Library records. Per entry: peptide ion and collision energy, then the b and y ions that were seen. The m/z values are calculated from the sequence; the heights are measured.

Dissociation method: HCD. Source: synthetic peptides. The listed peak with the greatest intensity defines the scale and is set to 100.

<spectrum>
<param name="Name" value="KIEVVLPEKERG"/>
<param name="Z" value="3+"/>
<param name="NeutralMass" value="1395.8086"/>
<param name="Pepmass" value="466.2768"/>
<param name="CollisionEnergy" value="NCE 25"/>
<moz>232.140 242.186 245.143 341.729 358.190 361.183 371.229 390.255 414.732 464.267 470.297 489.278 513.801 569.366 578.322 618.321 634.864 682.450 715.373 828.457 908.545 927.526 1026.594</moz>
<relInt>2 6 4 2 100 7 3 1 14 6 10 15 13 45 91 12 77 27 77 7 2 4 2</relInt>
<ann>"y2+" "b2+" "y4++" "b6++" "y6++" "y3+" "b3+" "b7++" "y7++" "y8++" "b4+" "y4+" "y9++" "b5+" "y10++" "y5+" "y11++" "b6+" "y6+" "y7+" "b8+" "y8+" "y9+"</ann>
</spectrum>

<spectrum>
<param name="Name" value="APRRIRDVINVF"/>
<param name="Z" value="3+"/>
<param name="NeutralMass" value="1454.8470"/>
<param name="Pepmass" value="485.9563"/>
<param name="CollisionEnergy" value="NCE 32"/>
<moz>166.086 265.155 325.198 375.746 433.259 482.794 539.336 596.357 645.891</moz>
<relInt>33 4 1 4 6 5 9 100 8</relInt>
<ann>"y1+" "y2+" "b3+" "b6++" "b7++" "b8++" "b9++" "b10++" "b11++"</ann>
</spectrum>

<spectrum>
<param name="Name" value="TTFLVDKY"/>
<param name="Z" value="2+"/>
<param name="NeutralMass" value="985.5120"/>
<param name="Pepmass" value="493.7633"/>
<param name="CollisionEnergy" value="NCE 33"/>
<moz>182.081 203.103 310.176 350.171 425.203 463.255 524.271 562.324 637.356 784.424 885.472</moz>
<relInt>47 81 84 17 93 14 100 2 82 89 10</relInt>
<ann>"y1+" "b2+" "y2+" "b3+" "y3+" "b4+" "y4+" "b5+" "y5+" "y6+" "y7+"</ann>
</spectrum>